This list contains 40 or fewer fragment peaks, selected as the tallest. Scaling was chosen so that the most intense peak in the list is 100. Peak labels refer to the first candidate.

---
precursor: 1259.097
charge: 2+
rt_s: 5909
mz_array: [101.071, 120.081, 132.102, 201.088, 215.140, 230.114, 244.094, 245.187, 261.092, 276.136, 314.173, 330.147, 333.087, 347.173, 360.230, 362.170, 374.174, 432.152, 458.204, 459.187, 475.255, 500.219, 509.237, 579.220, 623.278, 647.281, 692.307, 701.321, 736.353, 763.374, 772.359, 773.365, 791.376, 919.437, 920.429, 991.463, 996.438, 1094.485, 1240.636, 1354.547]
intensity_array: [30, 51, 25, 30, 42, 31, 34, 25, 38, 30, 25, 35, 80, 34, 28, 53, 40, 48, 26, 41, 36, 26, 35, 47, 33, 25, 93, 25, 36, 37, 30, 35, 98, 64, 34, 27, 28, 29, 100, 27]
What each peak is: y1+ +L at 132.102; y2+ +L at 245.187; y11+ at 1240.636; b3+ +GC[+57.0215]D at 333.087; b4+ +V at 432.152; b5+ +F at 579.220; b6+ +L at 692.307; b7+ +V at 791.376; b8+ +Q at 919.437; b7-H2O+ at 773.365; NE internal at 244.094; ME internal at 261.092; VFL internal at 360.230; DVF internal at 362.170; LME internal at 374.174; DVFL internal at 475.255; PPANE internal at 509.237; PPANEN internal at 623.278; Imm-Q at 101.071; Imm-F at 120.081
Matches:
1. GC[+57.0215]DVFLVQPTC[+57.0215]PPANENLMELL, 90%
Chemical formula: C109H173N27O35S3; Intensity explained: 62%; Cleavages seen: 9 of 21; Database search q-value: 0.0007; Measured neutral mass: 2516.179 Da; Stretches of unproven order: G1-D3, P9-C11, P12-E20

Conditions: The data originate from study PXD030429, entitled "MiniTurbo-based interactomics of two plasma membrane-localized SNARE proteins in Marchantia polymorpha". The specimen is from Marchantia polymorpha. Protein cleavage by trypsin. The spectra come from Q Exactive, and fragmentation was by HCD.